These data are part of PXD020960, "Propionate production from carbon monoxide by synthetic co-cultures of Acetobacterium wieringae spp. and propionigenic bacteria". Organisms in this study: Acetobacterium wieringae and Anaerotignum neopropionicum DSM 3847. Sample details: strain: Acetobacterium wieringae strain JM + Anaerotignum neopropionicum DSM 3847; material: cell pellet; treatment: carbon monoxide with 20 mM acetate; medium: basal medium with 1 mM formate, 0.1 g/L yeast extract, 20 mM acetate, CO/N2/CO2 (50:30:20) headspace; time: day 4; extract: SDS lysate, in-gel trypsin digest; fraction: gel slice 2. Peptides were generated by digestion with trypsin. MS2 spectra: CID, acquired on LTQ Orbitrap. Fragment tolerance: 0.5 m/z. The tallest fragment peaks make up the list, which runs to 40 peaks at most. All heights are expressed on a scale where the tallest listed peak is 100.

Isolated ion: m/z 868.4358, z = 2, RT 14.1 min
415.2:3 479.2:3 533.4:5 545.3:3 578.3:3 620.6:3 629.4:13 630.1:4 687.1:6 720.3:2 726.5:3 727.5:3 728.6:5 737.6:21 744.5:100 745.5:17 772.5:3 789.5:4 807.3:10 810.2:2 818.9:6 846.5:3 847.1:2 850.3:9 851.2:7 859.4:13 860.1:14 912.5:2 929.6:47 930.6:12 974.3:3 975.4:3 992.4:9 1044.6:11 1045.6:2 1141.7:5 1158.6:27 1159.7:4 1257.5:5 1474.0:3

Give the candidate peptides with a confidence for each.
1. VYTDVNDGKPNSGTLR: secure, 99%

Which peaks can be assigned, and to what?
479.2 = b4, 533.4 = y5, 545.3 = b10++, 578.3 = b5, 629.4 = y6-H2O or y12++, 726.5 = y7-H2O, 737.6 = y14++, 744.5 = y7, 745.5 = y7 isotope, 789.5 = b7-H2O, 807.3 = b7, 818.9 = y15++, 846.5 = b8-H2O, 859.4 = parent-H2O++, 912.5 = y9-NH3, 929.6 = y9, 930.6 = y9 isotope, 975.4 = b9-NH3, 992.4 = b9, 1044.6 = y10, 1045.6 = y10 isotope, 1141.7 = y11-NH3, 1158.6 = y11, 1159.7 = y11 isotope, 1257.5 = y12